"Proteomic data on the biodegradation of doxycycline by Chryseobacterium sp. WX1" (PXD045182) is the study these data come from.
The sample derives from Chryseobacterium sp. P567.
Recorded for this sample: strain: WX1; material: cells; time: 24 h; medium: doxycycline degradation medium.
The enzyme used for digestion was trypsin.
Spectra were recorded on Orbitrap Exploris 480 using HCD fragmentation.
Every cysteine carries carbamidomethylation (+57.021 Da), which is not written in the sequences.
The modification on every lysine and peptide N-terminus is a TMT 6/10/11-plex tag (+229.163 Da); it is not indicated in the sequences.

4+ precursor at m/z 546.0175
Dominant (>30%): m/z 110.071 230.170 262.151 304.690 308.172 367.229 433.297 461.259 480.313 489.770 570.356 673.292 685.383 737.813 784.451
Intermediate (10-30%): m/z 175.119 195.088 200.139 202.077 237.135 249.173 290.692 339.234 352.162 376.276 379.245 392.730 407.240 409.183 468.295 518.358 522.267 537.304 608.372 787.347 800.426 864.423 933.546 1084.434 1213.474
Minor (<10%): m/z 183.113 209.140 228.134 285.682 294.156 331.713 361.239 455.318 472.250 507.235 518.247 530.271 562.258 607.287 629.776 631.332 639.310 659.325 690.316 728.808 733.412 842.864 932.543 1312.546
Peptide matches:
- HIQVESNMSLTGANADSR and a sodium ion in place of a proton (+21.982 Da), position not fixed by the fragments, good
Peaks accounted for: 110.071 -> immonium H; 175.119 -> y(1); 230.170 -> cleaved tag; 262.151 -> y(2); 304.690 -> b(3) 2+; 339.234 -> a(1); 367.229 -> b(1); 480.313 -> b(2); 530.271 -> b(7) 2+; 562.258 -> y(5); 608.372 -> b(3); 639.310 -> b(9) 2+; 673.292 -> y(7)-NH3; 690.316 -> y(7); 728.808 -> y(14)-H2O 2+; 737.813 -> y(14) 2+; 787.347 -> y(15) 2+; 842.864 -> y(16)-NH3 2+